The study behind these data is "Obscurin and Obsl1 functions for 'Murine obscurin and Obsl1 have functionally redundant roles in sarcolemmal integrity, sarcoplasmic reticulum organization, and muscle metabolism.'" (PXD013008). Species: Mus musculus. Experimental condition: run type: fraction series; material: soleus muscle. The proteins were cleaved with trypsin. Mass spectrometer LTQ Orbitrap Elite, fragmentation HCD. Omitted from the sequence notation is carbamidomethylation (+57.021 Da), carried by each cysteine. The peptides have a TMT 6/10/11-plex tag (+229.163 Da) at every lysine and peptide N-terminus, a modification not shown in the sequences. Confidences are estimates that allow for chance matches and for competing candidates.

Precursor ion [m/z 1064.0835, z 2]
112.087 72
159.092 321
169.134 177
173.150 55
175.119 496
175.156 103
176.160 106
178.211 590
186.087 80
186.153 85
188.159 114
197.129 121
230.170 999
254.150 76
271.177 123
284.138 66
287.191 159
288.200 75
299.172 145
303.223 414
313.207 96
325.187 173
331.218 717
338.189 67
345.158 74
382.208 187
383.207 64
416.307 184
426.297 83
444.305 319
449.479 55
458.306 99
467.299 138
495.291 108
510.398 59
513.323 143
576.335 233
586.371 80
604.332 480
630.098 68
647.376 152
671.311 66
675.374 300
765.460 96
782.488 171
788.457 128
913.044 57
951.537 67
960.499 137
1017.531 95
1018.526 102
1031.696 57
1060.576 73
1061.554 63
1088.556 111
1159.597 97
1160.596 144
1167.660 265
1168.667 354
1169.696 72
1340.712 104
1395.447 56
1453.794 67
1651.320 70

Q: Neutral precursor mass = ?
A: The neutral mass is 2126.152 Da, from (m/z − 1.00728) × 2.

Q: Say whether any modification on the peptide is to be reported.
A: The answer is no.

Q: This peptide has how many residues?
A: It contains 18 residues.

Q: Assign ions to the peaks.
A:
y1 +R	175.119
y2 +I	288.200
y4 +GL	458.306
y5 +Q	586.371
y7 +PV	782.488
y11	1167.660
b1 +T	331.218
b2 +I	444.305
b3 +C	604.332
b4 +A	675.374
b5 +L	788.457
b7 +GD	960.499
b8 +G	1017.531
b9 +A	1088.556
b10 +A	1159.597
y2-NH3	271.177
y7-NH3	765.460
y8-NH3	951.537
b2-H2O	426.297
a1	303.223
a2	416.307
a3	576.335
a4	647.376
internal-PV-CO	169.134
internal-QG	186.087
internal-PV	197.129
internal-WP	284.138
internal-QGL	299.172
internal-PVQ	325.187
internal-ICA	345.158
internal-PVQG	382.208
internal-WPV	383.207
internal-PVQGL	495.291
imm R-NH3	112.087
imm W	159.092
whole tag	230.170
b8 M+1	1018.526
y11 M+1	1168.667

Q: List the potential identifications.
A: TICALGDGAAWPVQGLIR
Confidence: high
Runners-up: nothing close

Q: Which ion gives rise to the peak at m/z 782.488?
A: The ion y7 gives the peak at m/z 782.488; it corresponds to the last 7 residues (PVQGLIR), charge 1+.